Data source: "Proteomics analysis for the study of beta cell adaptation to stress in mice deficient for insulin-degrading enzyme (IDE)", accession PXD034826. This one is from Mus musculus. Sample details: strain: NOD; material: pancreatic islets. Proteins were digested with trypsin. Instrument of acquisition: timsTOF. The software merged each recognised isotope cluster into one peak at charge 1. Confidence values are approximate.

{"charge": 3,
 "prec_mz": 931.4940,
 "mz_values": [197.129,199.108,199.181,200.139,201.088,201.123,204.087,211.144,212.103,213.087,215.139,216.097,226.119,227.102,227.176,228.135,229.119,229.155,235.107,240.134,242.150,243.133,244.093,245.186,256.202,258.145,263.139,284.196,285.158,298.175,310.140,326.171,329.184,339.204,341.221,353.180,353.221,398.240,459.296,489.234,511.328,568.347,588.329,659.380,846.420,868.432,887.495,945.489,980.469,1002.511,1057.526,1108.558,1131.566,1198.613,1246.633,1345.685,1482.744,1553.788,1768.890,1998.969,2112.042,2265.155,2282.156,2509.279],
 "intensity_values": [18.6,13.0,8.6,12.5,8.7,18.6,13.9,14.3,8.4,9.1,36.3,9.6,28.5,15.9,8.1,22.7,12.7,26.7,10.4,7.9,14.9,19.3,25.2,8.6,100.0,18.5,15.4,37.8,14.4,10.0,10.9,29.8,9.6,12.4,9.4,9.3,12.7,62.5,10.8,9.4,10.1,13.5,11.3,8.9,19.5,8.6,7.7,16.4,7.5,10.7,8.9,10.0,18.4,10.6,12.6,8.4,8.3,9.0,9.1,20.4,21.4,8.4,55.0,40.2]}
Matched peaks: 459.30 (y4+), 588.33 (y5+), 659.38 (y6+), 887.50 (y8+), 1002.51 (y9+), 1131.57 (y10+), 1345.69 (y12+), 1482.74 (y13+), 1553.79 (y14+), 1768.89 (y16+), 1998.97 (y18+), 2112.04 (y19+), 2282.16 (y21+), 2509.28 (y23+), 284.20 (b2+), 398.24 (b3+), 511.33 (b4+), 568.35 (b5+), 258.15 (y2-NH3+), 2265.16 (y21-NH3+), 1246.63 (y23-NH3++), 256.20 (a2+), 197.13 (int(IT-H2O)), 199.18 (int(LI-CO)), 200.14 (int(LN-CO)), 201.09 (int(AE)), 201.12 (int(EV-CO)), 215.14 (int(IT)), 216.10 (int(SQ)), 227.18 (int(LI)), 228.14 (int(LN)), 229.12 (int(EV)), 242.15 (int(LQ)), 243.13 (int(LE)), 285.16 (int(NLG)), 341.22 (int(LNL))
Best candidate: [Carbamidomethyl]-LLNLGLITESQAHTLEDEVAEALQK
How sure: 70%